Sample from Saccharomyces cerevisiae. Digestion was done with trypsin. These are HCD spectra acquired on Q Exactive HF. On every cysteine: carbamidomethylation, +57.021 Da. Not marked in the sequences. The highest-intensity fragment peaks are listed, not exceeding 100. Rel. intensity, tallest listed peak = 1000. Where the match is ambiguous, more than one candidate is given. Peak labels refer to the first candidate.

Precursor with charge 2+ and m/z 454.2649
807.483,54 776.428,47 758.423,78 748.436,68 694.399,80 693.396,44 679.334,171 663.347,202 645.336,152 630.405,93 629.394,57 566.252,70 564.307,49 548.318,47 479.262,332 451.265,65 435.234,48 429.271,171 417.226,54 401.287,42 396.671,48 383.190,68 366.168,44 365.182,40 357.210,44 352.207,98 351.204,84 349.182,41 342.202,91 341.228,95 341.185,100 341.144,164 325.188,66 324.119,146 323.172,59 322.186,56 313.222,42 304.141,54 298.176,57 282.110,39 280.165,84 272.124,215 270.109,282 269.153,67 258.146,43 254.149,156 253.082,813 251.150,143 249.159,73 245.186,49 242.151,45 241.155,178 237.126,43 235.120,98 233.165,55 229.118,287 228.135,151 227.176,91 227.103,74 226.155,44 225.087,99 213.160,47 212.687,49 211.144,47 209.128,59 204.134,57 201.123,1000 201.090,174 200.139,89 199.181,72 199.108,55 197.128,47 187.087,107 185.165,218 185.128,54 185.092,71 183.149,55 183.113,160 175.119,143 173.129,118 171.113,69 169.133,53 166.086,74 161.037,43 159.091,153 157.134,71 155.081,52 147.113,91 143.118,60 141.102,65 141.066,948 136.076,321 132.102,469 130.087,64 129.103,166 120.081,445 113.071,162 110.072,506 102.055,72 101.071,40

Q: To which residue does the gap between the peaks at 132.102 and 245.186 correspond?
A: gap=113.084; residue=leucine or isoleucine (L/I); residue mass=113.084

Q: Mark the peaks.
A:
y1 +L: 132.102
y2 +I: 245.186
y4 +PS: 429.271
b2 +DL: 229.118
b3 +I: 342.202
b4 +H: 479.262
b6 +PS: 663.347
b7 +I: 776.428
y2-H2O: 227.176
y5-H2O: 548.318
b6-H2O: 645.336
b6-H2O^2+: 323.172
b7-H2O: 758.423
a2: 201.123
a4: 451.265
a7: 748.436
int(PSI-H2O): 280.165
int(PSI): 298.176
int(IHPS): 435.234
imm. H: 110.072

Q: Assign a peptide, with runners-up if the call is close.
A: DLIHPSIL
Reliability: 95%

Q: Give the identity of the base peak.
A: The annotation at m/z 201.123 is a2, which stands for the first 2 residues (DL), charge 1+, minus CO.